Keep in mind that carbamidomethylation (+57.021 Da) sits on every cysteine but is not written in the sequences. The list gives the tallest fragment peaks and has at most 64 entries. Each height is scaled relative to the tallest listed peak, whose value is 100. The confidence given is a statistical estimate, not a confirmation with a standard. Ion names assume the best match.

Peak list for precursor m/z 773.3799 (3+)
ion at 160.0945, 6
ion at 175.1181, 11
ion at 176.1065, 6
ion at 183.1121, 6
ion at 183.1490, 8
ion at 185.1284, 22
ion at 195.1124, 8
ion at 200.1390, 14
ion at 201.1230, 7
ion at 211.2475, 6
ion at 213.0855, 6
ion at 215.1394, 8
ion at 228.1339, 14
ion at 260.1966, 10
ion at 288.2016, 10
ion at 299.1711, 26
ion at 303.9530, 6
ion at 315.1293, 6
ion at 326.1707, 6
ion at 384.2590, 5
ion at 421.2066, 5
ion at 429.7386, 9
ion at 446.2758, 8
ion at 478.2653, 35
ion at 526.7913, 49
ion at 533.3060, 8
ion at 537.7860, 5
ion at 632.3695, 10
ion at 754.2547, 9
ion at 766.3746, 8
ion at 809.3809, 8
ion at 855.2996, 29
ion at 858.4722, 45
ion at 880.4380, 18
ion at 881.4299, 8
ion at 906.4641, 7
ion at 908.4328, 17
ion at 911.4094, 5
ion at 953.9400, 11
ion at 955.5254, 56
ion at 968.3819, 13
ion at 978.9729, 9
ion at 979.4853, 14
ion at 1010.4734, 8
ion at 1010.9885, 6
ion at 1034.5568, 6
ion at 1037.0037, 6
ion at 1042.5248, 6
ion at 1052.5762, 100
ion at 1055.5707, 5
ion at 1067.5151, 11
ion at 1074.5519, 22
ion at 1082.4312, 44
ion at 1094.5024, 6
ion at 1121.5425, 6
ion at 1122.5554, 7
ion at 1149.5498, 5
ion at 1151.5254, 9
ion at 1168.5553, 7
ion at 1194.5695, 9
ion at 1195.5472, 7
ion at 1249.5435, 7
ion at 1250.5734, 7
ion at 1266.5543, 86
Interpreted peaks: none
Proposed peptides: not identified

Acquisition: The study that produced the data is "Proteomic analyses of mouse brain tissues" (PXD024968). The sample was obtained from Mus musculus. Proteins were digested with trypsin. The spectra come from Q Exactive HF, and fragmentation was by HCD.